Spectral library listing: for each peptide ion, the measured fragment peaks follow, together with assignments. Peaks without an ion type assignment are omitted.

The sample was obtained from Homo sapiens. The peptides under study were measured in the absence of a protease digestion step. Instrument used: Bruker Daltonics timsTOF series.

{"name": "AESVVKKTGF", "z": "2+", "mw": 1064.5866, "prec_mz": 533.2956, "mzs": [270.100, 287.167, 288.113, 356.258, 369.172, 387.182, 424.249, 452.244, 455.329, 457.310, 563.312, 580.341, 614.328, 661.395, 679.405, 742.440, 760.432, 778.472, 843.472, 847.494, 865.505, 882.495, 976.527, 994.536, 1065.583], "intensities": [3, 2, 7, 4, 7, 4, 5, 18, 3, 2, 3, 28, 2, 4, 56, 3, 2, 19, 4, 6, 82, 2, 13, 18, 100], "label": ["b3-18", "internal KTG", "b3", "internal VKK", "b4-18", "b4", "y8-18^2+", "y4", "internal VVKK", "internal VKKT", "y5-17", "y5", "b6", "y6-18", "y6", "b7", "y7-18", "y7", "b8", "y8-18", "y8", "b9-18", "y9-18", "y9", "p"]}
Conf.: near certain

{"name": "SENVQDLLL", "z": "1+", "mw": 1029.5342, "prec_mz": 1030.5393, "mzs": [331.116, 342.180, 357.170, 402.195, 430.191, 456.242, 457.199, 470.256, 558.251, 601.344, 655.272, 656.248, 673.273, 758.363, 768.341, 769.337, 786.358, 871.452, 881.414, 899.444, 1013.520], "intensities": [18, 7, 18, 11, 30, 5, 13, 5, 25, 17, 15, 29, 72, 35, 27, 66, 100, 15, 54, 54, 16], "label": ["b3", "internal NVQ", "internal QDL", "a4", "b4", "internal VQDL", "internal NVQD", "internal QDLL", "b5", "y5", "b6-18", "b6-17", "b6", "a7", "b7-18", "b7-17", "b7", "a8", "b8-18", "b8", "p-17"]}
Conf.: near certain

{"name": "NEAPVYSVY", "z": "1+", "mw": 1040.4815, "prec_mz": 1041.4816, "mzs": [315.124, 360.186, 412.176, 431.228, 447.219, 493.238, 494.223, 511.246, 531.238, 546.286, 646.309, 657.283, 674.310, 709.348, 727.361, 743.330, 761.341, 780.384, 798.398, 832.416, 842.397, 860.410, 1024.461], "intensities": [9, 16, 13, 5, 15, 2, 8, 22, 6, 19, 18, 6, 42, 12, 100, 16, 34, 2, 21, 5, 41, 18, 4], "label": ["b3", "internal PVY", "b4", "internal APVY", "internal PVYS", "b5-18", "b5-17", "b5", "y4", "internal PVYSV", "a6", "b6-17", "b6", "y6-18", "y6", "b7-18", "b7", "y7-18", "y7", "a8", "b8-18", "b8", "p-17"]}
Conf.: near certain